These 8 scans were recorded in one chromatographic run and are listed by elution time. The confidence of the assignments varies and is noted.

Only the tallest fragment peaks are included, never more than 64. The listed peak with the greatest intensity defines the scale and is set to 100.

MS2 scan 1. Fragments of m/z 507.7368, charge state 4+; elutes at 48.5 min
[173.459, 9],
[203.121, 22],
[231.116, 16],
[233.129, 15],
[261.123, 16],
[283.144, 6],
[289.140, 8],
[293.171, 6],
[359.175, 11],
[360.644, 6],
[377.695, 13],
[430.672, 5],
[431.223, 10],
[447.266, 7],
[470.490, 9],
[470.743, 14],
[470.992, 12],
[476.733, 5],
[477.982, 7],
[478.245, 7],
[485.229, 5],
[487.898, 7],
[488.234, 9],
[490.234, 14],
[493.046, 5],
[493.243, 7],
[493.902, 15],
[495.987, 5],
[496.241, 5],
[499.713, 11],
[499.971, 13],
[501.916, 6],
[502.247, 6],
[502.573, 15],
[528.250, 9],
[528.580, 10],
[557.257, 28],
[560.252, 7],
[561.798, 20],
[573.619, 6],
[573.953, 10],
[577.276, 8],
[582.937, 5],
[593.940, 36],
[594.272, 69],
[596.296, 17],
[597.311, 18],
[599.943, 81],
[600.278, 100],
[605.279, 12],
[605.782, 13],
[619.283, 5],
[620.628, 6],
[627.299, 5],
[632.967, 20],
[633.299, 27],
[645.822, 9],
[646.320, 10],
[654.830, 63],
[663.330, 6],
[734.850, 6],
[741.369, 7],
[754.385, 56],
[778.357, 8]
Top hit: MVQSGGC(cam)S(fo)ANDSREVFKK [strong]
Theoretical neutral mass: 2026.9201 Da; Intensity explained: 46%; Cleavages seen: 8 of 17; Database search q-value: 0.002; Source protein: Calcium-dependent secretion activator 1 (Cadps, Q80TJ1); Order not shown by the fragments: S8-A9, N10-D11, S12-K18
Peak labels: 203.121: a_2; 231.116: b_2; 359.175: b_3; 447.266: y_7^2; 490.234: y_12^3; 528.250: y_14^3; 528.580: y_14^3 iso1; 557.257: y_15^3; 560.252: b_6; 561.798: y_9^2; 599.943: y_16^3; 600.278: y_16^3 iso1; 632.967: y_17^3; 633.299: y_17^3 iso1; 645.822: y_11-18^2; 646.320: y_11-17^2; 654.830: y_11^2; 734.850: y_12^2

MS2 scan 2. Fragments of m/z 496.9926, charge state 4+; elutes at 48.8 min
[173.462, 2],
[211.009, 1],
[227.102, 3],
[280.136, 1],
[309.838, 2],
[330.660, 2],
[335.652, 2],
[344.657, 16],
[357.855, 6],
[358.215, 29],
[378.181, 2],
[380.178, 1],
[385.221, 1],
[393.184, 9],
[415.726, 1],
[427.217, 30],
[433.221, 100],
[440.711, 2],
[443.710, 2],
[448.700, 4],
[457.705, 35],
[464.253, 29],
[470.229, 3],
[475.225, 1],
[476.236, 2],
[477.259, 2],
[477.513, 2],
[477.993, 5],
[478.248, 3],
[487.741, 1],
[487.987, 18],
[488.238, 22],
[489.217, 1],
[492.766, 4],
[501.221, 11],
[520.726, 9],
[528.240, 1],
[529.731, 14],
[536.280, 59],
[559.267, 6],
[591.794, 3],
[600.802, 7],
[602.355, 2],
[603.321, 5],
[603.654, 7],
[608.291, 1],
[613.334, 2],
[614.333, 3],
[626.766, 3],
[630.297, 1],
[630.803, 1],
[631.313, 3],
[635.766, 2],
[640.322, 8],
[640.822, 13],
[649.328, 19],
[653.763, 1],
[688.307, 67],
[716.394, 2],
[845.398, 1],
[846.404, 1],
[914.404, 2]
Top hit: LRDACEPESGPDPSTVRR [very strong]
Theoretical neutral mass: 1983.9432 Da; Intensity explained: 78%; Cleavages seen: 9 of 17; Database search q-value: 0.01; Source protein: Protein bassoon (Bsn, O88737); Order not shown by the fragments: L1-D3, A4-C5, P13-R18
Peak labels: 227.102: internal-EP; 280.136: b_5^2; 309.838: y_8^3; 335.652: b_6-18^2; 344.657: b_6^2; 357.855: y_10^3; 358.215: y_6^2; 385.221: b_3; 393.184: b_7^2; 415.726: y_7^2; 433.221: y_12^3; 448.700: b_8-18^2; 457.705: b_8^2; 464.253: y_8^2; 476.236: y_13^3; 492.766: y_9^2; 501.221: b_9^2; 520.726: b_10-18^2; 529.731: b_10^2; 536.280: y_10^2; 559.267: b_5; 591.794: y_11-18^2; 600.802: y_11^2; 626.766: b_12-18^2; 635.766: b_12^2; 640.322: y_12-18^2; 640.822: y_12-18^2 iso1; 649.328: y_12^2; 688.307: b_6; 914.404: b_8

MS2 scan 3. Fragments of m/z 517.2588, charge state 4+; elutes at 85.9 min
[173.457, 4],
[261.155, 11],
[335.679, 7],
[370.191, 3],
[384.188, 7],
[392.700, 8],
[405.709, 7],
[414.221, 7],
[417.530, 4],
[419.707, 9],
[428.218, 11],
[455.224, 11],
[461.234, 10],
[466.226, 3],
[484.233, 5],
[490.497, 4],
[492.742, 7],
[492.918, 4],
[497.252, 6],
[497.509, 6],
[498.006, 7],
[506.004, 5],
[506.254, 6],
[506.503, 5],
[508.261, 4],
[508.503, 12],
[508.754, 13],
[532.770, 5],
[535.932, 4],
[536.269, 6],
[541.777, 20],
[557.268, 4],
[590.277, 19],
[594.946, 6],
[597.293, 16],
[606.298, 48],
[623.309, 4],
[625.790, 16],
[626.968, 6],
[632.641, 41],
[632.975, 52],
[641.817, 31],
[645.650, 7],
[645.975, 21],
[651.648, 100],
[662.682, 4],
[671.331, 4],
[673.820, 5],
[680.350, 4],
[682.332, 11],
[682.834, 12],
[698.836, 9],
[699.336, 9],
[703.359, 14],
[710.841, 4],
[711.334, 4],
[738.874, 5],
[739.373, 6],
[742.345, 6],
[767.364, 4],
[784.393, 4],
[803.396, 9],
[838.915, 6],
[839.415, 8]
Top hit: LGLRN(deam)DNAEEHLLEAENK [strong]; alternatively LGLRNDN(deam)AEEHLLEAENK [very weak]
Positional isomers that this scan does not fully resolve.
Theoretical neutral mass: 2065.0076 Da; Intensity explained: 78%; Cleavages seen: 13 of 17; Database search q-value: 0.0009; Source protein: B-cell receptor-associated protein 29 (Bcap29, Q61334); Order not shown by the fragments: R4-D6, E10-H11, N17-K18
Peak labels for the leading candidate: 261.155: y_2; 335.679: b_6^2; 384.188: b_7-17^2; 392.700: b_7^2; 417.530: b_11^3; 419.707: b_8-17^2; 428.218: b_8^2; 455.224: b_12^3; 461.234: y_4; 466.226: y_12^3; 492.742: b_9^2; 492.918: b_13^3; 532.770: y_9-18^2; 535.932: b_14^3; 536.269: b_14^3 iso1; 541.777: y_9^2; 590.277: y_5; 594.946: y_15^3; 597.293: y_10-18^2; 606.298: y_10^2; 625.790: b_11^2; 632.641: y_16^3; 632.975: y_16^3 iso1; 641.817: y_11^2; 651.648: y_17^3; 673.820: b_12-17^2; 682.332: b_12^2; 682.834: b_12^2 iso1; 698.836: y_12^2; 699.336: y_12^2 iso1; 703.359: y_6; 738.874: b_13^2; 739.373: b_13^2 iso1; 767.364: b_7-17; 784.393: b_7; 803.396: b_14^2; 838.915: b_15^2; 839.415: b_15^2 iso1

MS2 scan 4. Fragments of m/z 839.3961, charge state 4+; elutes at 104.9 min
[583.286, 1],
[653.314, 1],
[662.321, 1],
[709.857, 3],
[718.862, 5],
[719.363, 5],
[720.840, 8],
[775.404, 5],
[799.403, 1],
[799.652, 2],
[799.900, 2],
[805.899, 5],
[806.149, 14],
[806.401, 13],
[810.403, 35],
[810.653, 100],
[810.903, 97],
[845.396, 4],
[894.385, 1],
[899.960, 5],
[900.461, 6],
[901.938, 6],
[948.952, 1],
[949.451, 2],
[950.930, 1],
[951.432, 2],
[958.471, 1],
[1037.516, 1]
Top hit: unknown

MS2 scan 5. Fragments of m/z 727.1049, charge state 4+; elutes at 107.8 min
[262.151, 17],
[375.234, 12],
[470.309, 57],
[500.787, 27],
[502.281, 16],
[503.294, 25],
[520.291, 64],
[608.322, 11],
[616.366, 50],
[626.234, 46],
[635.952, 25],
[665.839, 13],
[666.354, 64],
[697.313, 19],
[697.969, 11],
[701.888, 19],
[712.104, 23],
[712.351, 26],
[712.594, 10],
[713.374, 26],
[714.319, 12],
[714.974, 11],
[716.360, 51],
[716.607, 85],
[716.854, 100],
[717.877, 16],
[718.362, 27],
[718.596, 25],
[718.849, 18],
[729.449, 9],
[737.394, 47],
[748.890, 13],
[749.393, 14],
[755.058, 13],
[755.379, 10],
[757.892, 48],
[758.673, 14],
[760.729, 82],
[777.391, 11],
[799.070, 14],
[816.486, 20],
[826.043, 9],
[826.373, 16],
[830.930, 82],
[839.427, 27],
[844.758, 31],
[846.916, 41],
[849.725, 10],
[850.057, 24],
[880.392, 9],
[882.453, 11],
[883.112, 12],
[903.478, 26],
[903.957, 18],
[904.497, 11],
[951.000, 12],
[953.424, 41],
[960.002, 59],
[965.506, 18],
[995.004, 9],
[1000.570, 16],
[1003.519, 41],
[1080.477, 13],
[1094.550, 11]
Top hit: (carb)-GC(cam)IHDNRTGNDRVGYFPSSLGEAIVK [very weak]
Peak labels: 500.787: y_10^2; 616.366: y_6; 626.234: b_5; 635.952: b_16^3; 697.313: b_18^3; 729.449: y_7; 760.729: y_21^3; 799.070: y_22^3; 816.486: y_8; 826.043: b_22^3; 826.373: b_22^3 iso1; 844.758: y_23^3; 849.725: b_23^3; 850.057: b_23^3 iso1; 882.453: y_24^3; 953.424: b_16^2; 1000.570: y_10; 1080.477: b_19-17^2

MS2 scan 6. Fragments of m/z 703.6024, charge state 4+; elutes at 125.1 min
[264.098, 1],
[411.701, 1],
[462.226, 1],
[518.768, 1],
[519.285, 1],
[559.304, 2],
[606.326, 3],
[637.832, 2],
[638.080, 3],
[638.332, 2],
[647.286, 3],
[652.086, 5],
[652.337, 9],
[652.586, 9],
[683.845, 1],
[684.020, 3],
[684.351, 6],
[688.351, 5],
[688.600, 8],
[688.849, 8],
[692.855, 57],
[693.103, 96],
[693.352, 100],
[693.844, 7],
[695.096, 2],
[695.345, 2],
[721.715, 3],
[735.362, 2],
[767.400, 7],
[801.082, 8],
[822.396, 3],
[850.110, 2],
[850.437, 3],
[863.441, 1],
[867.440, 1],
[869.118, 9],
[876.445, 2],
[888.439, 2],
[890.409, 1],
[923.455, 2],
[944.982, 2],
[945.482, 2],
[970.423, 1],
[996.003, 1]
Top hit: (carb)-YGFTHLSTGELLRQELTSESERSK [very weak]
Peak labels: 264.098: b_2; 411.701: y_7^2; 462.226: y_8^2; 518.768: y_9^2; 519.285: y_4; 559.304: y_14^3; 606.326: y_5; 637.832: y_22^4; 638.080: y_22^4 iso1; 638.332: y_22^4 iso2; 652.086: y_23^4; 652.337: y_23^4 iso1; 652.586: y_23^4 iso2; 684.020: y_18^3; 684.351: y_18^3 iso1; 721.715: y_19^3; 735.362: y_6; 767.400: y_20^3; 801.082: y_21^3; 822.396: y_7; 850.110: y_22^3; 850.437: y_22^3 iso1; 869.118: y_23^3; 888.439: b_15^2; 944.982: b_16^2; 945.482: b_16^2 iso1

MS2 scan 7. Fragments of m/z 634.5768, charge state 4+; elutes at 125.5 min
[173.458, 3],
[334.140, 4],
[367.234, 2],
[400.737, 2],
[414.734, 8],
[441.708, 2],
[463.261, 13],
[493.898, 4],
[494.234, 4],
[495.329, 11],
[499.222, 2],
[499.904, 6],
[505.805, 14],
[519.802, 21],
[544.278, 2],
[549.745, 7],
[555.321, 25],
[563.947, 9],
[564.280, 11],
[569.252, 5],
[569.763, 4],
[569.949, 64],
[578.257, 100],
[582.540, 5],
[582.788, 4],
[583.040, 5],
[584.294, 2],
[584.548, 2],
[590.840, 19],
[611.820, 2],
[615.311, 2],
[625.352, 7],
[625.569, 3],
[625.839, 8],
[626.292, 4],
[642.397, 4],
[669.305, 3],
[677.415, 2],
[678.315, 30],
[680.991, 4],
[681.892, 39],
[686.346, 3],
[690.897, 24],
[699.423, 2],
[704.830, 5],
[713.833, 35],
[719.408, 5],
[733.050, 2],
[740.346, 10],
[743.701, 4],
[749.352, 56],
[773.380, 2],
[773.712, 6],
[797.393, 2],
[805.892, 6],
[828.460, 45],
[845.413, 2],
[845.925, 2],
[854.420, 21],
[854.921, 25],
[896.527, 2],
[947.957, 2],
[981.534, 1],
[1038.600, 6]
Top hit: KGPLVFGEPIAASLGTDGTHYW(kyn)SK [moderate]
Peak labels: 334.140: internal-FGE; 367.234: internal-GPLV; 414.734: b_8^2; 441.708: y_7^2; 463.261: b_9^2; 495.329: b_5; 499.222: y_8^2; 499.904: y_14^3; 519.802: b_10^2; 549.745: y_9^2; 555.321: b_11^2; 569.252: y_10-18^2; 569.949: y_16^3; 578.257: y_10^2; 590.840: b_12^2; 625.352: b_13-18^2; 625.839: b_13-17^2; 642.397: b_6; 669.305: y_12-18^2; 678.315: y_12^2; 680.991: y_19^3; 681.892: b_14-18^2; 690.897: b_14^2; 699.423: b_7; 704.830: y_13-18^2; 713.833: y_13^2; 719.408: b_15^2; 740.346: y_14-18^2; 749.352: y_14^2; 805.892: y_15^2; 828.460: b_8; 845.413: y_16-18^2; 854.420: y_16^2; 854.921: y_16^2 iso1; 1038.600: b_10

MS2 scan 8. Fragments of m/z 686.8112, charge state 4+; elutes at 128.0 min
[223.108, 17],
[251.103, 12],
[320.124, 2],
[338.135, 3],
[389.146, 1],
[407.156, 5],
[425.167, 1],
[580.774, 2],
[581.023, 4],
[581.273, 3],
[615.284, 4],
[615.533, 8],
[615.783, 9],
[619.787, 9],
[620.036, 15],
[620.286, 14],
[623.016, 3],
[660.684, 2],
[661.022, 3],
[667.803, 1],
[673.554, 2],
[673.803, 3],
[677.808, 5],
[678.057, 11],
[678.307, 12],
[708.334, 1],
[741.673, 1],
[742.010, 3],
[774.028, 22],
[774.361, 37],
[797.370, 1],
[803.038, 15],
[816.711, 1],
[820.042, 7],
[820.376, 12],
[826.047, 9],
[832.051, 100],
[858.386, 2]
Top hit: SYSSPTFC(cam)DHC(cam)GSLLYGLVHQGMK [weak]
Peak labels: 223.108: a_2; 251.103: b_2; 320.124: b_3-18; 338.135: b_3; 407.156: b_4-18; 425.167: b_4; 741.673: y_19^3; 742.010: y_19^3 iso1; 774.028: y_20^3; 774.361: y_20^3 iso1; 803.038: y_21^3; 832.051: y_22^3

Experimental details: The biological material was derived from Mus musculus. Cross-linking mass spectrometry with the MS-cleavable cross-linker DSSO was used to map protein-protein interactions and complex architecture in synaptosome and microsome fractions from mouse hippocampus and cerebellum. Each preparation was fractionated by strong cation exchange and the later, higher-charged fractions were analysed by LC-MS. Peptides were generated by digestion with trypsin. Instrument: LTQ Orbitrap Elite; fragmentation: CID.